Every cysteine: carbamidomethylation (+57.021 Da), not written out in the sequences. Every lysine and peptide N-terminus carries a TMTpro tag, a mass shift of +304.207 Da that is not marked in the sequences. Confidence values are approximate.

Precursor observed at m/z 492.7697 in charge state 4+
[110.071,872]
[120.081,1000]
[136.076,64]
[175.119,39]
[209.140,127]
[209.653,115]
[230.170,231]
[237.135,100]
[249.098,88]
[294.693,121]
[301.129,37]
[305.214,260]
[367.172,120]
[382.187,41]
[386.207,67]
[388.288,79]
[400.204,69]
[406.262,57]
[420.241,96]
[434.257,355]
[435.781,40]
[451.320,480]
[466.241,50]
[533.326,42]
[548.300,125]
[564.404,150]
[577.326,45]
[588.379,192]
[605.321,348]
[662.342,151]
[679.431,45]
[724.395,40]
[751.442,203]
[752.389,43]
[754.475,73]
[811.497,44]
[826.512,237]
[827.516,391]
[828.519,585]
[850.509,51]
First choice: ENGFTQHVYHK - almost certain
Chemical formula: C77[13C]14H136N20[15N]4O24
Monoisotopic mass: 1967.0510 Da
Precursor error: -0.7 ppm
Intensity explained: 64%
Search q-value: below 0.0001
Source protein: La-related protein 1 (LARP1, Q6PKG0)
Location: 882-892
Measured neutral mass: 1967.050 Da
Residues the ladder does not order: T5-H7
Annotated peaks:
imm(H)	110.071
imm(F)	120.081
imm(Y)	136.076
int(HV-CO)	209.140
int(HV)	237.135
y2++	294.693
int(YH)	301.129
tag ion	305.214
int(TQH)	367.172
a1+	406.262
b1+	434.257
y1+	451.320
int(TQHV)	466.241
b2+	548.300
a3+	577.326
y2+	588.379
b3+	605.321
a4+	724.395
y3+	751.442
b4+	752.389
y4+	850.509

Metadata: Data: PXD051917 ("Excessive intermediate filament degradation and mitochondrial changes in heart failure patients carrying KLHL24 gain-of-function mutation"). The sample material stems from Homo sapiens. The enzyme used for digestion was trypsin. Peptides were fragmented with HCD and the spectra were recorded on Orbitrap Exploris 480.